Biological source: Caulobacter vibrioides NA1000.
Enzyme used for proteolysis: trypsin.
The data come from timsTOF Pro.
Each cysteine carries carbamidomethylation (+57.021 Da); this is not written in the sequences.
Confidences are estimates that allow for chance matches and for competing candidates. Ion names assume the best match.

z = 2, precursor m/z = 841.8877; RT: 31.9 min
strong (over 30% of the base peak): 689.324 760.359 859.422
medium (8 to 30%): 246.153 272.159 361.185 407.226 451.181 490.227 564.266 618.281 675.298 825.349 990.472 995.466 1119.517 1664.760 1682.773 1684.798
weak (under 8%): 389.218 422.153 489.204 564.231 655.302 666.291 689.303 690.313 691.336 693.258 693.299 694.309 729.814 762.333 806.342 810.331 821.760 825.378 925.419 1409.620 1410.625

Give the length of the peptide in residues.
Peptide length = 15 residues.

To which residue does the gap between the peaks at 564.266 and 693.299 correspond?
The gap amounts to 129.033; the matching residue is glutamate (E) at residue mass 129.043.

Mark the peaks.
246.153 is y2; 272.159 is b3; 361.185 is y3; 422.153 is internal-YEE; 451.181 is internal-ASYE; 489.204 is internal-EEMV; 490.227 is y4; 564.266 is b5; 618.281 is y5; 675.298 is b6-H2O; 689.324 is y6; 693.299 is b6; 760.359 is y7; 806.342 is b7-H2O; 859.422 is y8; 990.472 is y9; 1119.517 is y10; 1682.773 is prec

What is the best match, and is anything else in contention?
LASYEEMVAAQEN[Deamidated]AR (prob. 0.98)

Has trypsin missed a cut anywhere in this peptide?
No missed sites.